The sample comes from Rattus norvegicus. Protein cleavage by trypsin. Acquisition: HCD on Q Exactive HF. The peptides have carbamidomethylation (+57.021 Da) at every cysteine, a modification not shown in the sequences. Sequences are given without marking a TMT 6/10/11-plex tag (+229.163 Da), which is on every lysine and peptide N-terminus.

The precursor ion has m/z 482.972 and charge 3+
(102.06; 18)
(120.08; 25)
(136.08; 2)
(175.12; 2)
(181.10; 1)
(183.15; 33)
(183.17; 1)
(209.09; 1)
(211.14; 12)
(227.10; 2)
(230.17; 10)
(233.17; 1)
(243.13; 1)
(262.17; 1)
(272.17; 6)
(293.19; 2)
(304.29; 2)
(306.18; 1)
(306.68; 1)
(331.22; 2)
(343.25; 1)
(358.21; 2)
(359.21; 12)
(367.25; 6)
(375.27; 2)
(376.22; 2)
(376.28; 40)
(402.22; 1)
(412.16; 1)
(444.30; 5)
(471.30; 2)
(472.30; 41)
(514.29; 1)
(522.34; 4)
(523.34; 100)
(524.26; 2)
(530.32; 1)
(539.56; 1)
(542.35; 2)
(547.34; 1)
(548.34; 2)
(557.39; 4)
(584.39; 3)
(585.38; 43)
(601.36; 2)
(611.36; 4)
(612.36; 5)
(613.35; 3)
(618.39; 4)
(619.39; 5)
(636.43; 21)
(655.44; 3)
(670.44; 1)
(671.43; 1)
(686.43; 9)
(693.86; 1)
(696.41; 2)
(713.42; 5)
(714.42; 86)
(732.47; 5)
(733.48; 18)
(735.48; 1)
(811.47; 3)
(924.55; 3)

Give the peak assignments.
376.28 = y1 +K, 523.34 = y2 +F, 262.17 = y2²⁺, 636.43 = y3 +L, 733.48 = y4 +P, 367.25 = y4²⁺, 359.21 = b1 +E, 472.30 = b2 +L, 585.38 = b3 +L, 714.42 = b4 +E, 811.47 = b5 +P, 924.55 = b6 +L, 696.41 = b4-H2O, 331.22 = a1, 444.30 = a2, 557.39 = a3, 686.43 = a4, 183.15 = int(PL-CO), 209.09 = int(EP-H2O), 211.14 = int(PL), 227.10 = int(EP), 243.13 = int(LE), 358.21 = int(PLF), 102.06 = imm(E), 120.08 = imm(F), 230.17 = intact tag

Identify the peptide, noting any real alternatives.
ELLEPLFK
Certainty: 0.99

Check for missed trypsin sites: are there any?
The peptide contains none.